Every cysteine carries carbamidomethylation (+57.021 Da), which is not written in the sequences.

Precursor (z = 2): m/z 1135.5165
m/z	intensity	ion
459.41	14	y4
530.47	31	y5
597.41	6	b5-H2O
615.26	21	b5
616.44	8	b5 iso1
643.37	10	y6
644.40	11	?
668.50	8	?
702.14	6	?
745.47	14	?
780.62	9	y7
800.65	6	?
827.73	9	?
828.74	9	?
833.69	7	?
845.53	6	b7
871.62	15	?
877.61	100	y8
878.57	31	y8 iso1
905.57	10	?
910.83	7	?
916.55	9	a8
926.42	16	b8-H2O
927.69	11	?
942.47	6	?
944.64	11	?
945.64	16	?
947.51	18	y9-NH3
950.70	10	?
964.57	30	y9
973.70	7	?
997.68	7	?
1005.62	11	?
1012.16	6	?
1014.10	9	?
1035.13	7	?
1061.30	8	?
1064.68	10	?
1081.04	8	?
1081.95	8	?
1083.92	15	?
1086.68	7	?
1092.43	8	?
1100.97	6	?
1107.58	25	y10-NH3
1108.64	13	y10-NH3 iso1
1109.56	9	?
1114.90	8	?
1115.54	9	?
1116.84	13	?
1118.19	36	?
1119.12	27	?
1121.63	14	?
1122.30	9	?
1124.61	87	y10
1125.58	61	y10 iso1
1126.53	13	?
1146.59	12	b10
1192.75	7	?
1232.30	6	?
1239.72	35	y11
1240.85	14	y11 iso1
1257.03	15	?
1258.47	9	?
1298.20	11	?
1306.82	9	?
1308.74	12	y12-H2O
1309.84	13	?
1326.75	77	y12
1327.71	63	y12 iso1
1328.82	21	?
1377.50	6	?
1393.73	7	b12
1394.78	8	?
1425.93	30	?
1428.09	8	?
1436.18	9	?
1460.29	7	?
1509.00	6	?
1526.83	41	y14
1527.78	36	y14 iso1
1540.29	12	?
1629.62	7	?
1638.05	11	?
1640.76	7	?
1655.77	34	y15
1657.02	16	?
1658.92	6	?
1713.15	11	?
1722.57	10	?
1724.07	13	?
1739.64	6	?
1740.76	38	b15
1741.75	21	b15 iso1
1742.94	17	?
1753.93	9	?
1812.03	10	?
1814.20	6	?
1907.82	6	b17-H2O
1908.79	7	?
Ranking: {"(-nh3)-QMEKDETVSDCSPHIANIGR": "99%"}
Modifications: ammonia loss on the N-terminus | Monoisotopic mass: 2269.0103 Da | Share of listed intensity explained: 55% | Cleavages seen: 12 of 19 | Species: Mus musculus | Neutral mass: 2269.018 Da | Residues whose order the peaks leave open: Q1-D5, N17-R20

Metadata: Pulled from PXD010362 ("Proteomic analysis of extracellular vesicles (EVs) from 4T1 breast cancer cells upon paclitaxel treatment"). Sample source (organism): Mus musculus. Conditions of this sample: strain: 4T1; material: extracellular vesicles; treatment: paclitaxel; time: 72 h; medium: EV-depleted medium with 5% FBS. MS instrument: LTQ Orbitrap Elite. MS2 resolution: low (0.5 m/z tolerance).